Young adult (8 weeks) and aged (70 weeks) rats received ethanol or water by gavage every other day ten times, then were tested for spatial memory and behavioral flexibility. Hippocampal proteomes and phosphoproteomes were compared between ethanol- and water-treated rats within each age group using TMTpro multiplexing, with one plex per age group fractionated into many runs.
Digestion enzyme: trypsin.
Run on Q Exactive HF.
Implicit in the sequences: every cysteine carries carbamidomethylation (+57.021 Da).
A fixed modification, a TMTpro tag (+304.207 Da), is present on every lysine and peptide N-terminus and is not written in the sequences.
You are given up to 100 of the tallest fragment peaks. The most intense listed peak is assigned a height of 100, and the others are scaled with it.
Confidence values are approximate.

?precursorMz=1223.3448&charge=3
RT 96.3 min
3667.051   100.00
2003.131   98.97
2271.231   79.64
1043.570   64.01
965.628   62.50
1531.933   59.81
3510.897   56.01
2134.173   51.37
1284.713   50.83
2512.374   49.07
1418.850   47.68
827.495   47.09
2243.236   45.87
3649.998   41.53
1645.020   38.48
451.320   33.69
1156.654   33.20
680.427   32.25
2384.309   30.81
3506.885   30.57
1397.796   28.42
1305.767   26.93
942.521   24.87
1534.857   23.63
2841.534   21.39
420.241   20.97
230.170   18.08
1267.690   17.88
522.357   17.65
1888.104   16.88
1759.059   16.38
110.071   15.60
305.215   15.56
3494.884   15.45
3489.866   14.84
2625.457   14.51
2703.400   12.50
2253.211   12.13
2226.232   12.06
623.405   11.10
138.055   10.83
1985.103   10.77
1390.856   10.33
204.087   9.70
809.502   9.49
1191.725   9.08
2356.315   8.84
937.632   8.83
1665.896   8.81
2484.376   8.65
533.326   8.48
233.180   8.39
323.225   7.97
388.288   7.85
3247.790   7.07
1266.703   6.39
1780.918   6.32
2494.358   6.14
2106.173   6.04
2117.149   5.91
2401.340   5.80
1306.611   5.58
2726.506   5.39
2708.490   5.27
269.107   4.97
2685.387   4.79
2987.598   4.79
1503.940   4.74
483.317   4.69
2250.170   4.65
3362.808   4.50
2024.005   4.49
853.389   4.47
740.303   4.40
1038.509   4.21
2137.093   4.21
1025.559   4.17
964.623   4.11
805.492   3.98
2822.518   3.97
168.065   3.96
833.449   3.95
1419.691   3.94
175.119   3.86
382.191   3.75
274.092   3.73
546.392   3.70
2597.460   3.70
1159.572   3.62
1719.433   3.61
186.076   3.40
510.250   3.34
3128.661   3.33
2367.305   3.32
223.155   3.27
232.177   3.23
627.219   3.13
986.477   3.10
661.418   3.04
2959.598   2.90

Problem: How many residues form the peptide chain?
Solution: Number of residues: 24.

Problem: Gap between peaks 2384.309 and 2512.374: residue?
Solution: The gap equals 128.065 and corresponds to glutamine (Q), which has a residue mass of 128.059.

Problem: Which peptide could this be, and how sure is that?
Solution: DLKPENILLNEDMHIQITDFGTAK [0.99]

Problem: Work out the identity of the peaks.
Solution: 2003.131 b12, 2271.231 b14, 1043.570 y7, 965.628 b3, 1531.933 b8, 2134.173 b13, 1284.713 y9, 2512.374 b16, 1418.850 b7, 827.495 y5, 2243.236 a14, 1645.020 b9, 451.320 y1, 1156.654 y8, 680.427 y4, 2384.309 b15, 1397.796 y10, 1305.767 b6, 942.521 y6, 1534.857 y11, 2841.534 b19, 420.241 b1, 1267.690 y9-NH3, 522.357 y2, 1888.104 b11, 1759.059 b10, 110.071 Imm-H, 305.215 intact tag, 2625.457 b17, 2703.400 y21, 2253.211 b14-H2O, 623.405 y3, 1390.856 a7, 1191.725 b5, 2356.315 a15, 937.632 a3, 1665.896 y12, 2484.376 a16, 533.326 b2, 1266.703 y9-H2O, 1780.918 y13, 2494.358 b16-H2O, 2106.173 a13, 2117.149 b13-NH3, 2726.506 b18, 2708.490 b18-H2O, 269.107 MH internal, 2685.387 y21-H2O, 1503.940 a8, 483.317 b3^2+, 2250.170 y17, 2024.005 y15, 2137.093 y16, 1025.559 y7-H2O, 833.449 y12^2+, 382.191 MHI internal, 546.392 LK internal, 2597.460 a17, 510.250 MHIQ internal, 3128.661 b22-H2O, 2367.305 b15-NH3

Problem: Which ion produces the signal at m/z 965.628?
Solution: The peak at m/z 965.628 comes from b3, that is, the first 3 residues (DLK), charge 1+.

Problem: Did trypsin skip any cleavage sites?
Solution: No missed sites.

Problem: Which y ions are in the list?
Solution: y1, y2, y3, y4, y5, y6, y7, y8, y9, y10, y11, y12, y13, y15, y16, y17 and y21.

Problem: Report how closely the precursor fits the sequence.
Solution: The expected m/z is 1223.3444, making the error +0.4 ppm.